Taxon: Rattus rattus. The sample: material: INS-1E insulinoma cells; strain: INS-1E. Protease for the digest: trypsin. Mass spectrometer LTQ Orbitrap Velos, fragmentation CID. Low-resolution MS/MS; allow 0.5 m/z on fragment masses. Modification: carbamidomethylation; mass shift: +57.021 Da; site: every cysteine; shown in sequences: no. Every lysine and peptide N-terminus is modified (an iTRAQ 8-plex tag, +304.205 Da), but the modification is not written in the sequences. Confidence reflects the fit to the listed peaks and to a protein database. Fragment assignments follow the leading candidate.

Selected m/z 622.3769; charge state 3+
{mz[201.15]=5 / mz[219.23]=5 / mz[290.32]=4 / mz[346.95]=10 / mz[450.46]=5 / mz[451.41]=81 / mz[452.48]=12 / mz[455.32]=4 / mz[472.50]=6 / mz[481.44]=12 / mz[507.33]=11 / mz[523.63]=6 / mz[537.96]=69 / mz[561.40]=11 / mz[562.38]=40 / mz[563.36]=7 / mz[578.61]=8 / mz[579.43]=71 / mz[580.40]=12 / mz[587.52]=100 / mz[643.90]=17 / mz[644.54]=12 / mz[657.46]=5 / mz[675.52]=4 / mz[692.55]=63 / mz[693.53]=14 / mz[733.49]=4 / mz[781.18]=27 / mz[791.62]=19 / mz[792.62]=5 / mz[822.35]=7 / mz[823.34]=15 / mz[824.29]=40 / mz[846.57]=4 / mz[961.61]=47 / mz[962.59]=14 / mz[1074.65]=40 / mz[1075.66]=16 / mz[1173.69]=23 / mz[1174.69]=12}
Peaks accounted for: {"y1 +K": 451.41, "y2 +Q": 579.43, "y2++": 290.32, "y3 +L": 692.55, "y3++": 346.95, "y4 +V": 791.62, "b2 +TT": 507.33, "b4 +PE": 733.49, "b5 +L": 846.57, "b6 +D": 961.61, "b6++": 481.44, "b7 +I": 1074.65, "b7++": 537.96, "b8 +V": 1173.69, "b8++": 587.52, "b9++ +L": 643.90, "y2-H2O": 561.40, "y2-NH3": 562.38, "y3-NH3": 675.52, "b6-H2O++": 472.50, "b8-H2O++": 578.61, "y1 13C": 452.48, "y2-NH3 13C": 563.36, "y2 13C": 580.40, "y3 13C": 693.53, "y4 13C": 792.62, "b6 13C": 962.59, "b7 13C": 1075.66, "b8 13C": 1174.69}
Sequence: TTPELDIVLQK, 99%
Mods: only the fixed ones
Neutral mass: 1864.109 Da